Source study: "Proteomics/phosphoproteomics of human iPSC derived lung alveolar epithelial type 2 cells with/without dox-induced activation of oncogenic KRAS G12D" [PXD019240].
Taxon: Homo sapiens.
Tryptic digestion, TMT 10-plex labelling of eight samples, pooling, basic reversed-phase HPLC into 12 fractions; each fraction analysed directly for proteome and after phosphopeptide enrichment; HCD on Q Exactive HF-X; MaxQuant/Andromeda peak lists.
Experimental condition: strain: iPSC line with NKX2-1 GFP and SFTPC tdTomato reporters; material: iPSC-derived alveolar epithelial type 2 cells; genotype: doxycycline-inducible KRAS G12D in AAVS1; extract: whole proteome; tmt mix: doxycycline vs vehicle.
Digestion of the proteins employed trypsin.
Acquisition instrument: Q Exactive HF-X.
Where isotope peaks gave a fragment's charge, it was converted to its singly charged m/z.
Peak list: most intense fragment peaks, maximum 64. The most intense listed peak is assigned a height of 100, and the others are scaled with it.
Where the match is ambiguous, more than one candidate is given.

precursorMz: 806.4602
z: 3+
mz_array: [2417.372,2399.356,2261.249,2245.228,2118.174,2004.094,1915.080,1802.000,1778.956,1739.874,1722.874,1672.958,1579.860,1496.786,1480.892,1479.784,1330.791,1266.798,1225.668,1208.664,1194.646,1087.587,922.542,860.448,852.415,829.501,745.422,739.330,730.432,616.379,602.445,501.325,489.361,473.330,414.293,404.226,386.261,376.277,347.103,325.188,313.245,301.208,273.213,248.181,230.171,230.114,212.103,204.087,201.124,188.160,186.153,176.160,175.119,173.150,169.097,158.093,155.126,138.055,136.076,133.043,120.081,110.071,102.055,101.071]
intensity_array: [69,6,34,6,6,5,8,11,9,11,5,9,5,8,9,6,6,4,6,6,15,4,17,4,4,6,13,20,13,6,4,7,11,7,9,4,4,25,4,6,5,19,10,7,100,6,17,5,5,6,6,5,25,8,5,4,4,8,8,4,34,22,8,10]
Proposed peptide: (+229.16)-ALSTQVEELK(+229.16)DELVTQR
Confidence: 99%
Next best: -
PTMs: a TMT 6/10/11-plex tag on the N-terminus and a TMT 6/10/11-plex tag on K10; Elemental formula: C99[13C]8H183N25[15N]2O35; Calculated mass: 2416.3579 Da; Explained intensity: 48%; Bonds covered: 12 of 16; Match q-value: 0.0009; Species: Homo sapiens; Observed mass: 2416.359 Da
Assigned peaks: imm. Q 101.071 | imm. E 102.055 | y1-17 158.093 | y1 175.119 | cleaved tag 230.171 | a1 273.213 | b1 301.208 | y3 404.226 | b2 414.293 | a3 473.330 | b3 501.325 | y5 616.379 | b5 730.432 | y6 745.422 | b6 829.501 | y7 860.448 | b8 1087.587 | y9 1330.791 | b11 1672.958 | b12 1802.000 | b13 1915.080 | y15 2004.094 | parent 2417.372